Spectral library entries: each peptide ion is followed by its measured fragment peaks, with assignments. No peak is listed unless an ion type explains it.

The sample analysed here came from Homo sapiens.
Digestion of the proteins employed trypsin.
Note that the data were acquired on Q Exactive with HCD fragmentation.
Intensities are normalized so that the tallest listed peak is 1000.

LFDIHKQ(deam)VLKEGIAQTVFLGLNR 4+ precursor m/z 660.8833
* 1095.621/75 b9
* 1035.073/20 b18^2
* 982.536/76 b8
* 961.543/69 b17^2
* 953.031/44 b17-NH3^2
* 952.525/27 b17-H2O^2
* 919.531/69 y8
* 912.007/139 b16^2
* 903.004/169 b16-H2O^2
* 883.470/21 b7
* 861.485/86 b15^2
* 818.492/113 y7
* 797.961/106 b14^2+i
* 797.457/99 b14^2
* 761.937/68 b13^2
* 754.420/61 b6
* 719.420/1000 y6
* 705.391/23 b12^2
* 702.394/26 y6-NH3
* 574.657/23 b15^3
* 572.353/430 y5
* 459.268/878 y4
* 442.241/70 b7^2
* 402.246/67 y3
* 376.187/113 b3
* 289.161/23 y2
* 272.132/69 y2-NH3
* 261.160/123 b2
* 233.165/337 a2
* 213.160/40 internal VL
* 201.124/137 internal TV
* 185.165/83 internal VL-CO
* 185.128/45 internal IA
* 175.119/258 y1
* 173.129/221 internal TV-CO
* 171.113/62 internal GI
* 158.093/27 y1-NH3
* 143.118/59 internal GI-CO
Posterior probability: 95%

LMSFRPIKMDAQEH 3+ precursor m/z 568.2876
* 1068.519/71 y9
* 973.567/99 b8
* 845.477/70 b7
* 795.382/313 y13^2
* 786.873/118 y13-NH3^2
* 786.374/71 y13-H2O^2
* 732.393/89 b6
* 729.862/543 y12^2
* 721.355/131 y12-NH3^2
* 720.855/93 y12-H2O^2
* 599.241/246 y5
* 484.215/291 y4
* 396.151/76 y3-NH3
* 391.208/132 internal SFR
* 285.121/142 y2
* 267.109/196 y2-H2O
* 245.132/143 b2
* 217.137/826 a2
* 156.077/1000 y1
Posterior probability: 99%

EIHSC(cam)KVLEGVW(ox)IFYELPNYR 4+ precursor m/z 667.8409
* 1101.537/135 y8
* 954.471/277 y7
* 791.406/317 y6
* 784.402/90 b13^2
* 773.392/24 y6-H2O
* 727.861/131 b12^2
* 719.343/26 b12-NH3^2
* 718.853/33 b12-H2O^2
* 662.362/326 y5
* 626.820/23 b11^2
* 549.278/1000 y4
* 532.251/107 y4-NH3
* 452.226/77 y3
* 440.183/21 internal FYE
* 435.199/19 y3-NH3
* 399.224/23 internal VLEG
* 380.193/81 b3
* 338.183/104 y2
* 331.684/23 y5^2
* 311.140/76 internal FY
* 293.114/152 internal YE
* 283.143/118 internal FY-CO
* 275.144/189 y4^2
* 266.628/19 y4-NH3^2
* 265.119/79 internal YE-CO
* 261.160/20 internal IF
* 243.135/76 b2
* 233.165/53 internal IF-CO
* 215.139/104 a2
* 212.104/77 internal PN
* 175.119/111 y1
* 159.092/281 imm. W
* 136.076/635 imm. Y
Posterior probability: 85%

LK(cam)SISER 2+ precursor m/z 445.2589
* 776.427/131 y6
* 591.310/1000 y5
* 574.288/20 y5-NH3
* 573.299/39 y5-H2O
* 504.278/136 y4
* 436.253/32 precursor-H2O^2
* 391.194/109 y3
* 388.717/271 y6^2
* 386.241/24 b3
* 379.711/16 y6-H2O^2
* 374.168/59 y3-NH3
* 304.161/39 y2
* 299.208/30 b2
* 287.136/19 y2-NH3
* 286.150/12 y2-H2O
* 282.181/171 b2-NH3
* 175.119/193 y1
* 158.092/33 y1-NH3
Posterior probability: 90%